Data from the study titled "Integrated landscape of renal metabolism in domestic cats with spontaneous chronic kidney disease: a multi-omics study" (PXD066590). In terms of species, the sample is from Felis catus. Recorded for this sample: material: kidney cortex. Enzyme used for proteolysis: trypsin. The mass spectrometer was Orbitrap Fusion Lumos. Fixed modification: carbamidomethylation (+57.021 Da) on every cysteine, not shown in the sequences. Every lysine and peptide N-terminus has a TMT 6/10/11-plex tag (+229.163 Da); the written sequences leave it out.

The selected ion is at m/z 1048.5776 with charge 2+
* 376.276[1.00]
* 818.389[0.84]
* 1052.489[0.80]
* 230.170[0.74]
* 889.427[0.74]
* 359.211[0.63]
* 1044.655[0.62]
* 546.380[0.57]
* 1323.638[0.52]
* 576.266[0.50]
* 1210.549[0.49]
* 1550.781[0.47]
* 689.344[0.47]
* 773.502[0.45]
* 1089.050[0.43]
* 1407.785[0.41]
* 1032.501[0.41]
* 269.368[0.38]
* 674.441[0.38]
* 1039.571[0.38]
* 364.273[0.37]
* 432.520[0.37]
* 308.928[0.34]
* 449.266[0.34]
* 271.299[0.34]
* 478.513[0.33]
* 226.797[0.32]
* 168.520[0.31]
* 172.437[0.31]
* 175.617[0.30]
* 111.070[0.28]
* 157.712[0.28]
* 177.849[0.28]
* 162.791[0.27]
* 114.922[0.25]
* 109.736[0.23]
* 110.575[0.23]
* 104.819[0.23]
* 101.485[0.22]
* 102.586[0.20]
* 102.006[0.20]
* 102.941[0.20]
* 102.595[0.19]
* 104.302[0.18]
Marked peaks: y1 376.276 | y3 546.380 | y4 674.441 | y5 773.502 | y8 1044.655 | y11 1407.785 | b1 359.211 | b3 576.266 | b4 689.344 | b5 818.389 | b6 889.427 | b7 1052.489 | b9 1210.549 | b10 1323.638 | b12 1550.781 | p-H2O^2 1039.571 | tag ion 230.170
Assignment: EGCLEAYTGIVQGLK
P(correct): 0.99
Monoisotopic mass: 2095.1389 Da
Error: +0.8 ppm
Matched intensity: 56%
Bonds covered: 11 of 14
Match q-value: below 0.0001
Protein match: Importin N-terminal domain-containing protein (KPNB1, A0ABI7XTL7)